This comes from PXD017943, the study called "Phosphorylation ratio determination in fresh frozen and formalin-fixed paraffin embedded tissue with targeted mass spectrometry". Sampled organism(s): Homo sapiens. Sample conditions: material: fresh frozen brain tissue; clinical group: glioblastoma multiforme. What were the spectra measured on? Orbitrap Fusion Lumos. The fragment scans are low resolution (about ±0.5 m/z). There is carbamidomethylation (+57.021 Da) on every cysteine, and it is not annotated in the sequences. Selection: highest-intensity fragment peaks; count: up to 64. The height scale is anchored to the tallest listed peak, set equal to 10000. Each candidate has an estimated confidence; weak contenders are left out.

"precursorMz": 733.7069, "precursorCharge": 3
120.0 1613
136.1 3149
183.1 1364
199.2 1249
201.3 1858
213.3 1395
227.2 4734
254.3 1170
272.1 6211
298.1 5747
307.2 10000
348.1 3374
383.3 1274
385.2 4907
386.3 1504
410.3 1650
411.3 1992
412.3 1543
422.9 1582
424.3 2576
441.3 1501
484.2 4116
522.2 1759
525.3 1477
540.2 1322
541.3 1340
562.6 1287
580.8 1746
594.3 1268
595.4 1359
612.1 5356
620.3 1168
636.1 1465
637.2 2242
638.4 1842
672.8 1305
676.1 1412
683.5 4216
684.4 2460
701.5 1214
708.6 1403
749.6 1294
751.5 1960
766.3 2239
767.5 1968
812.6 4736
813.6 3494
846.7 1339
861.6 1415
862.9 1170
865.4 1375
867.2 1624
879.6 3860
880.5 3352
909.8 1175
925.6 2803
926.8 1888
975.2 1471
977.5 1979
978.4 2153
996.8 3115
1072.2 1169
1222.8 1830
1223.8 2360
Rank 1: QTQT[Phospho]PDLLPEALEAQVLPR (prob. 80%) or QT[Phospho]QTPDLLPEALEAQVLPR (prob. 15%)
Source protein: Cip1-interacting zinc finger protein (CIZ1, Q9ULV3); Location: 292-310; Organism: Homo sapiens; Observed mass: 2198.099 Da
Peak annotations under the best match: y2-H2O at 254.3, y2 at 272.1, y3 at 385.2, y3 iso1 at 386.3, b4-H3PO4 at 441.3, y4 at 484.2, b4-NH3 at 522.2, y5-NH3 at 595.4, y11 2+ at 612.1, b5 at 636.1, y6 at 683.5, y6 iso1 at 684.4, p-H3PO4 3+ at 701.5, b6 at 751.5, b7-H3PO4 at 766.3, y7 at 812.6, b8-H3PO4 at 879.6, y8 at 925.6, y8 iso1 at 926.8, b8 at 977.5, y9 at 996.8, y11 at 1222.8